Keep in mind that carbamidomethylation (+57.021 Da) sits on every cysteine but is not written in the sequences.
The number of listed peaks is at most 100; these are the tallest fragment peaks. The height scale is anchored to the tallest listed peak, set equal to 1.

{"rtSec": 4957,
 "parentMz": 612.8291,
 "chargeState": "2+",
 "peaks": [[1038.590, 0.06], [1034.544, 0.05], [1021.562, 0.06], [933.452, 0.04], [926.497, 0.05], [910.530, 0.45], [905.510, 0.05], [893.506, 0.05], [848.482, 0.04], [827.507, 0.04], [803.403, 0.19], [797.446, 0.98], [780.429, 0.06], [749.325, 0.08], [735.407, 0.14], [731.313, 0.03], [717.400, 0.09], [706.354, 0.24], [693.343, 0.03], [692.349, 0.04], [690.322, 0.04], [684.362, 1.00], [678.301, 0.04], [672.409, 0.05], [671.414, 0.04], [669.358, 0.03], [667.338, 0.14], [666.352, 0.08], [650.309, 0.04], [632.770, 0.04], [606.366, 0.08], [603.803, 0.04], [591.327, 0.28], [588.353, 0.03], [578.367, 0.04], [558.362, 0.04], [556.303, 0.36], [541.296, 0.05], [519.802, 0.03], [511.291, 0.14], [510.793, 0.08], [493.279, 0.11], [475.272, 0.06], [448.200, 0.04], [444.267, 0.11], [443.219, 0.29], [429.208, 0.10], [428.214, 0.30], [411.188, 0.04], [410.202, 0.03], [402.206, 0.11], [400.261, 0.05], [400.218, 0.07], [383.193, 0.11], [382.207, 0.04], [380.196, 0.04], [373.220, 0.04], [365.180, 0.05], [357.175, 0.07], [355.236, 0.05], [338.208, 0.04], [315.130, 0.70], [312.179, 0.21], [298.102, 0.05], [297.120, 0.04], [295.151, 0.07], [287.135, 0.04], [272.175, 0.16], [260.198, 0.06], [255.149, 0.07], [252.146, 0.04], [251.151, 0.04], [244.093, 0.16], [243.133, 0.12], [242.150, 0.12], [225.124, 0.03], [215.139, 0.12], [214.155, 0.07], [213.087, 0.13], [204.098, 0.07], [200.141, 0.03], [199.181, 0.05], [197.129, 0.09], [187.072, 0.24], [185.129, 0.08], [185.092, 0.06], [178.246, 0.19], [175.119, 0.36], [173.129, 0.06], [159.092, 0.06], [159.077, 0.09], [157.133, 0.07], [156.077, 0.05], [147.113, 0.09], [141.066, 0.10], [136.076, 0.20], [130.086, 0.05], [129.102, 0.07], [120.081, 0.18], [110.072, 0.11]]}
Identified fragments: 110.07 (imm(H)), 159.08 (a(2)), 175.12 (y(1)), 187.07 (b(2)), 214.16 (int QL-CO), 242.15 (int QL), 244.09 (int DQ), 287.14 (a(3)), 295.15 (y(2)-NH3), 297.12 (b(3)-H2O), 298.10 (b(3)-NH3), 312.18 (y(2)), 315.13 (b(3)), 355.24 (int QLI), 357.18 (int DQL), 400.22 (a(4)), 410.20 (b(4)-H2O), 411.19 (b(4)-NH3), 428.21 (b(4)), 443.22 (y(3)), 519.80 (y(8)(2+)), 541.30 (b(5)), 556.30 (y(4)), 667.34 (y(5)-NH3), 669.36 (b(6)), 684.36 (y(5)), 797.45 (y(6)), 893.51 (y(7)-NH3), 910.53 (y(7)), 1021.56 (y(8)-NH3), 1038.59 (y(8))
ID: ADQLIQLMHR
Reliability: 99%
Mods: none
Chemical formula: C52H89N17O15S
Intensity explained: 54%
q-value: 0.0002
Observed mass: 1223.644 Da

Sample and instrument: The specimen is from Moorella thermoacetica ATCC 39073. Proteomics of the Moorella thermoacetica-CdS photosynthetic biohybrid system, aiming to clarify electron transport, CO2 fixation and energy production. Sample details: strain: ATCC 39073. Digestion was done with trypsin. Measured on Orbitrap Fusion Lumos (HCD).